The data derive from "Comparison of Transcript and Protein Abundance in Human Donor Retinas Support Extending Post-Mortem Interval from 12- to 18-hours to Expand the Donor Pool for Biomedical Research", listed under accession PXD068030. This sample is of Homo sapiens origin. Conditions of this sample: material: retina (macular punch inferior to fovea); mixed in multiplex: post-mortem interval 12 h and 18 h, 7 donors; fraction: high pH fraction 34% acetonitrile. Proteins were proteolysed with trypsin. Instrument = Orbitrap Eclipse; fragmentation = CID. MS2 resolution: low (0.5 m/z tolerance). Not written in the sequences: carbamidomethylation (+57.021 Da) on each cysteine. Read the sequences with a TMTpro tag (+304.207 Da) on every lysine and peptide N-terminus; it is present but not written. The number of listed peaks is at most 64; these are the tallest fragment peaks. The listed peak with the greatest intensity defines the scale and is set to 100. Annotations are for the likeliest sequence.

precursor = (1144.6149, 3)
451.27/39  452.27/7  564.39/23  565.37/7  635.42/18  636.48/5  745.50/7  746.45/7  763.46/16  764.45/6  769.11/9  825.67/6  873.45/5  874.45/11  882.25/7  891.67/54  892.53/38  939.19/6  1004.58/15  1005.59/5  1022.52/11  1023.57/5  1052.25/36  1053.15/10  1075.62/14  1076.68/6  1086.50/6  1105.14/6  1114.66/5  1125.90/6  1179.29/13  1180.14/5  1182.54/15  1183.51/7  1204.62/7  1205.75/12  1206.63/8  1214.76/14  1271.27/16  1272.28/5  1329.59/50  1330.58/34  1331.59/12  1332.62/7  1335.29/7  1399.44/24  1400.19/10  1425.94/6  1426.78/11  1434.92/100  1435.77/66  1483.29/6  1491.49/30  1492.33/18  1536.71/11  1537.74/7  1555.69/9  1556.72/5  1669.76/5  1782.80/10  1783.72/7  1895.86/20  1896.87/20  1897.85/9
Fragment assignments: 451.27 = y1, 564.39 = y2, 635.42 = y3, 763.46 = y4, 1004.58 = y6, 1075.62 = y7, 1204.62 = y8, 1536.71 = y11, 769.11 = y11(2+), 825.67 = y12(2+), 882.25 = y13(2+), 939.19 = y14(2+), 1052.25 = y16(2+), 1125.90 = y17(2+), 1022.52 = b6, 1182.54 = b7, 1329.59 = b8, 1426.78 = b9, 1555.69 = b10, 1669.76 = b11, 1782.80 = b12, 1895.86 = b13, 1114.66 = b16(2+), 1179.29 = b17(2+), 1214.76 = b18(2+), 1271.27 = b19(2+), 1399.44 = b21(2+), 1434.92 = b22(2+), 1491.49 = b23(2+), 746.45 = y4-17, 874.45 = y5-17, 891.67 = y5 or b12(2+), 1205.75 = y18(2+) or b18-18(2+), 452.27 = y1 M+1, 565.37 = y2 M+1, 636.48 = y3 M+1, 764.45 = y4 M+1, 1023.57 = b6 M+1, 1076.68 = y7 M+1, 1183.51 = b7 M+1, 1330.58 = b8 M+1, 1556.72 = b10 M+1, 1783.72 = b12 M+1, 1896.87 = b13 M+1
Likeliest peptide: VLLDNYCFPENLLGM(ox)QEAIQQAIK, probability 0.99
Precursor mass error: +3.0 ppm; Explained intensity: 75%; Bond coverage: 16 of 23; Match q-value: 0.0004; Source protein: Retinol-binding protein 3 (RBP3, P10745); Residues: 34-57; Measured neutral mass: 3430.823 Da